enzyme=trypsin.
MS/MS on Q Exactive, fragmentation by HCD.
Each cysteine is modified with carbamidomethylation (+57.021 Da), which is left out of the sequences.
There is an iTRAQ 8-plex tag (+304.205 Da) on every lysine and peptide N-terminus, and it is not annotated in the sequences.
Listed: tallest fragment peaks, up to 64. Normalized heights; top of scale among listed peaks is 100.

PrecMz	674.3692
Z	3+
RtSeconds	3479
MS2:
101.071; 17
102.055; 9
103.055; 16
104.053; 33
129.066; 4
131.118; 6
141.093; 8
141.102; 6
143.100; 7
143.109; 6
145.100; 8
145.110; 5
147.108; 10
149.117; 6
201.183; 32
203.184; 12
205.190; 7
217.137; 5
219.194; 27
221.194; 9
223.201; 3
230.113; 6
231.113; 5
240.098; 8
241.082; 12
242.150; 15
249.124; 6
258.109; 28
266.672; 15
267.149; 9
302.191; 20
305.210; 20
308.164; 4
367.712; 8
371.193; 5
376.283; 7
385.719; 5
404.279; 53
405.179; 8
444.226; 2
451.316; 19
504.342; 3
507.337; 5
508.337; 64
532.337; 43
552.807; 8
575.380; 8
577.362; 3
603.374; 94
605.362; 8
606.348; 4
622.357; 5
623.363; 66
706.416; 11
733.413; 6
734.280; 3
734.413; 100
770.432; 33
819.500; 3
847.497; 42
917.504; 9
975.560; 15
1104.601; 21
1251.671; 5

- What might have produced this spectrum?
  VQAMIQEFFN(+0.98)GK
Confidence: 99%

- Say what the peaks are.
  b4 734.413 | b3 603.374 | y3 623.363 | y2 508.337 | b1 404.279 | b2 532.337 | b5 847.497 | Imm-M 104.053 | y4 770.432 | int. QE 258.109 | b7 1104.601 | intact tag 305.210 | y1 451.316 | Imm-Q 101.071 | b6 975.560 | int. IQ 242.150 | a4 706.416 | Imm-E 102.055 | y5 917.504 | int. QE-18 240.098 | a3 575.380 | a1 376.283 | int. QE-28 230.113 | y4^2+ 385.719 | int. IQE 371.193 | b8 1251.671 | a2 504.342 | a5 819.500 | int. QAMI 444.226